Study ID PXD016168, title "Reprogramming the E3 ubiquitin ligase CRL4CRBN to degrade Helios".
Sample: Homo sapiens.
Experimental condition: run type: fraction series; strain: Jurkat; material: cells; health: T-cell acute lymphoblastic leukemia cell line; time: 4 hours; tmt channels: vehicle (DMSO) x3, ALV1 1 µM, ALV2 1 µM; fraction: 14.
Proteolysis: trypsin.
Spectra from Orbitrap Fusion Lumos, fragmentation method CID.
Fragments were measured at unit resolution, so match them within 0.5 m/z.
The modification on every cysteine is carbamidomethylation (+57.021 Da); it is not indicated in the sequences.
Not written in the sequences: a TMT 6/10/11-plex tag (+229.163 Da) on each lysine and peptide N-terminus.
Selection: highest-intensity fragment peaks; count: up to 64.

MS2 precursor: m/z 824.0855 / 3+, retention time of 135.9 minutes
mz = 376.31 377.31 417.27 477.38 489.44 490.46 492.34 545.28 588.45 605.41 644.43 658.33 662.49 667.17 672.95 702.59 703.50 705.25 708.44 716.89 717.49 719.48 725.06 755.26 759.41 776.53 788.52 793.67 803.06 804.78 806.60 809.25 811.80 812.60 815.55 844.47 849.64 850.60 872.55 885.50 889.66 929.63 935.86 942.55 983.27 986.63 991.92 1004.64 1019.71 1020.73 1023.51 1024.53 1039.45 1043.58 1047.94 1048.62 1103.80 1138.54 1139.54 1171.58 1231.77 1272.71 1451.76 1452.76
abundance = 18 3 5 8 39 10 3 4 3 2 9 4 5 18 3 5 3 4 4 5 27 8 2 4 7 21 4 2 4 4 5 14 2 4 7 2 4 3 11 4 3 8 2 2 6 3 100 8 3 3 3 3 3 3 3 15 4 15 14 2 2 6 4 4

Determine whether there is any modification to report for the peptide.
Yes, it carries oxidation on M14.

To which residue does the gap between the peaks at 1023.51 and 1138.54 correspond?
For a gap of 115.03, the match is aspartate (D), with residue mass 115.03.

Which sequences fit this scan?
PSYDTETDPSEGLM[Oxidation]NVLK
Estimated probability: 0.99

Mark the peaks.
376.31 -> y1, 489.44 -> y2, 588.45 -> y3, 702.59 -> y4, 849.64 -> y5, 1019.71 -> y7, 667.17 -> y10^2+, 1023.51 -> b7, 1138.54 -> b8, 1451.76 -> b11, 991.92 -> b16^2+, 717.49 -> b11-18^2+, 377.31 -> y1 M+1, 490.46 -> y2 M+1, 703.50 -> y4 M+1, 850.60 -> y5 M+1, 1024.53 -> b7 M+1, 1452.76 -> b11 M+1

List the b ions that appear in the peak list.
b7, b8, b11 and b16.

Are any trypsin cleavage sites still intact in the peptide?
Count: 0.

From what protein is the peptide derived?
Calcyclin-binding protein (CACYBP, Q9HB71), residues 179 to 196.

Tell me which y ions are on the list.
y1, y2, y3, y4, y5, y7 and y10.